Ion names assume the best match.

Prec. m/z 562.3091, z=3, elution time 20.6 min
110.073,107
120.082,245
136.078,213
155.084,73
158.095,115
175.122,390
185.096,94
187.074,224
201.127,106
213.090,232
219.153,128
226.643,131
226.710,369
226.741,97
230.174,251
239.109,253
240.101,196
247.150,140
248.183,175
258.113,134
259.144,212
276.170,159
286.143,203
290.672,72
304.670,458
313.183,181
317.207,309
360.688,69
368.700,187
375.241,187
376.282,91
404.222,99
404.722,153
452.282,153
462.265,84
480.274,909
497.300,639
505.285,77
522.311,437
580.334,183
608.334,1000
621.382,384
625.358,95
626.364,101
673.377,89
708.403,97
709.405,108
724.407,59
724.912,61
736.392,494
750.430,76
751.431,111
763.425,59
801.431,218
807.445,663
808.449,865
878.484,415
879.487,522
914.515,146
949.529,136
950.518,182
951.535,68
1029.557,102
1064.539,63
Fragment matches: 608.33: b3 | 480.27: b2 | 736.39: b4 | 522.31: y4 | 175.12: y1 | 621.38: y5 | 317.21: b1 | 230.17: whole tag | 120.08: imm(F) | 187.07: internal GE | 136.08: imm(Y) | 259.14: y2-NH3 | 286.14: internal GEV | 240.10: internal AGE-H2O | 375.24: y3 | 580.33: a3 | 276.17: y2 | 452.28: a2 | 247.15: internal VF | 949.53: y9 | 258.11: internal AGE | 219.15: internal VF-CO | 158.10: y1-NH3 | 201.13: internal VT | 708.40: a4 | 462.27: b2-H2O | 505.29: y4-NH3 | 750.43: y6 | 1064.54: b8
Hits:
* [TMT6plex]-SYQQAAGEVFVTR (firm, 99%)
Mods: a TMT 6/10/11-plex tag on the N-terminus
Elemental formula: C72[13C]4H118N19[15N]O23
Calculated monoisotopic mass: 1683.8783 Da
Precursor error: +16.1 ppm
Observed mass: 1683.905 Da
Order taken from the database: A5-G7

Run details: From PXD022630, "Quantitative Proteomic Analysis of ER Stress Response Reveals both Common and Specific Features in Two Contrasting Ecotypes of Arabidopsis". Taxonomy: Arabidopsis thaliana. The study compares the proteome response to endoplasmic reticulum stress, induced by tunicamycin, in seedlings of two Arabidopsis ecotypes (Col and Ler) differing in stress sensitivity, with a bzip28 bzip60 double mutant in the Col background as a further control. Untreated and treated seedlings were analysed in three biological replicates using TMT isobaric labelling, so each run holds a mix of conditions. Experimental condition: material: whole seedlings. Proteolysis: trypsin. Acquired on Q Exactive with HCD.